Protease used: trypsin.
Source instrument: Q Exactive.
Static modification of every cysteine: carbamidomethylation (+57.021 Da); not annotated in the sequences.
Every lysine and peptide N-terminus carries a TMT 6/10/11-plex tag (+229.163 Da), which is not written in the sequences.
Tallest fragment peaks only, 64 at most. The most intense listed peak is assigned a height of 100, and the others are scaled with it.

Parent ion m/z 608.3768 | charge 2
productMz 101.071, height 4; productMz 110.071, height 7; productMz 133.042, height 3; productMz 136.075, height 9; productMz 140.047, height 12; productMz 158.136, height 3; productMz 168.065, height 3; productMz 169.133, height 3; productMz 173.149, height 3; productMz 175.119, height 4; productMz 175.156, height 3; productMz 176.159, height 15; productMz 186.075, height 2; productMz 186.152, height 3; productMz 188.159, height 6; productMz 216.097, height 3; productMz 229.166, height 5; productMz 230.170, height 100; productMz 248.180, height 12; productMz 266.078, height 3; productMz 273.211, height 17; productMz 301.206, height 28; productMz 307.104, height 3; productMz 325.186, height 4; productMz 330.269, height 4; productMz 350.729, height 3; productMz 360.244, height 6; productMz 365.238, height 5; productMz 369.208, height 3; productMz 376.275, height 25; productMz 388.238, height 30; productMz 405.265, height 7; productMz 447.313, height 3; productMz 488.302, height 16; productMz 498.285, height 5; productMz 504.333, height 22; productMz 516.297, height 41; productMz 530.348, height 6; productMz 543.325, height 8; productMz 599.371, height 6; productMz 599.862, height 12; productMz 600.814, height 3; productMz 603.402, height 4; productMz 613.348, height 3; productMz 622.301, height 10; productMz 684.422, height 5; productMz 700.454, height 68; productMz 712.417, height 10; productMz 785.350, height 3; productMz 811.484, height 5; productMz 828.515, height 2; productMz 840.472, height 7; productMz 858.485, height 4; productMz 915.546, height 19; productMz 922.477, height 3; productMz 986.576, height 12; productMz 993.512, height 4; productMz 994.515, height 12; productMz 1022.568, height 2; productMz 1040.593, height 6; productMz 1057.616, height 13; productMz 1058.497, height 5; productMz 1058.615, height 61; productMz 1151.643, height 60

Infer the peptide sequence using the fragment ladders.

The neutral mass of the precursor (m/z 608.3768, 2+) is 1214.739 Da.

Start at 19.018 (water plus a proton) and follow the y series from the C-terminus:
y1 376.275: +357.257 = K(+229.16)
y2 504.333: +128.058 = Q
y3 603.402: +99.069 = V
y4 700.454: +97.052 = P
y5 828.515: +128.061 = Q
y6 915.546: +87.031 = S
What is left from the last y ion to MH+: 300.20 = A with the terminal +229.16

b ions: N-terminus first, starting mass one proton (1.007):
b1 301.206: +300.199 = A with the terminal +229.16
b2 388.238: +87.032 = S
b3 516.297: +128.059 = Q
b4 613.348: +97.051 = P
b5 712.417: +99.069 = V
b6 840.472: +128.055 = Q
The gap from the last b ion to the whole peptide (MH+, less water) is 357.26, which corresponds to K(+229.16)

Record: peptide ASQPVQK, matched; mass 1214.739 Da, calculated.

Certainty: 99%
Fragment assignments:
- 376.275: y1
- 504.333: y2
- 603.402: y3
- 700.454: y4
- 350.729: y4(2+)
- 828.515: y5
- 915.546: y6
- 301.206: b1
- 388.238: b2
- 516.297: b3
- 613.348: b4
- 712.417: b5
- 840.472: b6
- 811.484: y5-17
- 498.285: b3-18
- 273.211: a1
- 360.244: a2
- 488.302: a3
- 684.422: a5
- 599.371: precursor-18(2+)
- 599.862: precursor-17(2+)
- 216.097: internal-SQ
- 325.186: internal-QPV
- 101.071: imm(Q)
- 230.170: cleaved tag